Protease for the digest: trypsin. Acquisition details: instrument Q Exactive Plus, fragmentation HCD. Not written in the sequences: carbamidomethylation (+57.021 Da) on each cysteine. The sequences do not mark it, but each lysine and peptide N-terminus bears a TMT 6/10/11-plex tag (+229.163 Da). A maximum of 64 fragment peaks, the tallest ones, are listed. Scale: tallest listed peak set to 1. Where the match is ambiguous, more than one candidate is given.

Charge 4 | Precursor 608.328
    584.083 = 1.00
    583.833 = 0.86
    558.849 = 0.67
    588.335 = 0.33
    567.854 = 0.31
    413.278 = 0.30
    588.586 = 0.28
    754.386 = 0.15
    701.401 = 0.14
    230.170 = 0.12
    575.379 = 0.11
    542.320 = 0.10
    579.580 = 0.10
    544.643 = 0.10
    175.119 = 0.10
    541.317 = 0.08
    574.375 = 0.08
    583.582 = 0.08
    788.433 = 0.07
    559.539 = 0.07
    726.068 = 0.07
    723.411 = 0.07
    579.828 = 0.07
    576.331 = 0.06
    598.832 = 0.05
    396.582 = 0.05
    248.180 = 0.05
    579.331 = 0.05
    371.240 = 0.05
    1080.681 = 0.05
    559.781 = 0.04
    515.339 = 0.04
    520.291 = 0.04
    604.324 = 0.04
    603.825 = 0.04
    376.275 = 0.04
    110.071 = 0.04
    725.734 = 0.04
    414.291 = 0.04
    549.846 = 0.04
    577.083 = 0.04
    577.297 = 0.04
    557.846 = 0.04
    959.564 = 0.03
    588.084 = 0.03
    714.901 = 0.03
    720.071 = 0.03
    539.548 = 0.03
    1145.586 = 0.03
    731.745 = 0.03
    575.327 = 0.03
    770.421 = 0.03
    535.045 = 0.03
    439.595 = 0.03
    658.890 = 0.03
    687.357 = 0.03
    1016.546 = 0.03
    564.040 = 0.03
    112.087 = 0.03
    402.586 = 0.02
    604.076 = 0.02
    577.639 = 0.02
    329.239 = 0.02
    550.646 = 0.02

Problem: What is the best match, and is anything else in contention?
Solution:
1. ALTADSVEEHRS[Phospho]PKPVR - 0.99

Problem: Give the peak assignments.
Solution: 110.071 (imm(H)), 112.087 (imm(R-17)), 175.119 (y1), 230.170 (tag ion), 371.240 (y3), 413.278 (y5^2), 414.291 (b2), 515.339 (b3), 577.297 (y12^3), 583.833 (precursor-98^4), 584.083 (precursor-98^4 13C), 603.825 (precursor-18^4), 604.076 (precursor-17^4), 604.324 (precursor-17^4 13C), 658.890 (y9-98^2), 687.357 (b14^3), 701.401 (b5), 723.411 (y10-98^2), 754.386 (b12-98^2), 770.421 (b6-18), 788.433 (b6), 1016.546 (b8), 1145.586 (b9)